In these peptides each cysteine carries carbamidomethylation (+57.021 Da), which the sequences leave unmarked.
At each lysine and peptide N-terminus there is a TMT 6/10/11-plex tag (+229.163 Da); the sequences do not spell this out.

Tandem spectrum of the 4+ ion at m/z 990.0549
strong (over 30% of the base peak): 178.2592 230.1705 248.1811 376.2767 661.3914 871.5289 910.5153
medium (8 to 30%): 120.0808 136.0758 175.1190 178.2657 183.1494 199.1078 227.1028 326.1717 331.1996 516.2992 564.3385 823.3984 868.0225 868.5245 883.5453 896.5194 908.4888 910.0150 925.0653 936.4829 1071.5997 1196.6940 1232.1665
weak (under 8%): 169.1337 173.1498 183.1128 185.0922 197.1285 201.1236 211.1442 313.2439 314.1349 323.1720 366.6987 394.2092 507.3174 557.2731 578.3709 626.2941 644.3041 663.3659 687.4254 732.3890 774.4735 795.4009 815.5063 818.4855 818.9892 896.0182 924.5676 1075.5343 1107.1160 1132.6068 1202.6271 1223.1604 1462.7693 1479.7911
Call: TGQFCLPVSLEKPPQAYSVLSPEVPLPGMK
Probability: 90%
Modified residues: only the fixed ones | Theoretical neutral mass: 3956.1764 Da | Precursor error: +3.6 ppm | Share of listed intensity explained: 62% | Protein: Dedicator of cytokinesis 7 (Dock7, A0A8C2MF64) | Position in protein: 682-711 | Species: Cricetulus griseus | Residues whose order the peaks leave open: T1-Q3, P7-V8, S9-K12, P13-S21, P22-V24
Assignments: 230.1705 [intact tag] | 661.3914 [y4] | 871.5289 [y6] | 910.5153 [b12++ iso1] | 376.2767 [y1] | 936.4829 [b6] | 910.0150 [b12++] | 823.3984 [b5] | 136.0758 [immonium Y] | 564.3385 [y3] | 326.1717 [internal-PEV] | 331.1996 [y4++] | 120.0808 [immonium F] | 883.5453 [internal-PVSLEK] | 908.4888 [a6] | 1196.6940 [y9] | 516.2992 [b3] | 507.3174 [y2] | 1223.1604 [b18-NH3++] | 774.4735 [y5] | 323.1720 [internal-PPQ] | 687.4254 [internal-SLEK] | 795.4009 [a5] | 557.2731 [internal-PPQAY] | 394.2092 [internal-PPQA] | 663.3659 [b4] | 644.3041 [internal-PPQAYS] | 314.1349 [internal-SPE] | 1132.6068 [b8]

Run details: The sample was taken from Cricetulus griseus. Recorded for this sample: tmt channels: CHO-K1-IgG cells, CHL-YN-IgG cells, lung tissue (triplicates); fraction: 24. Proteins were proteolysed with trypsin. Spectra from Orbitrap Fusion Lumos, fragmentation method HCD.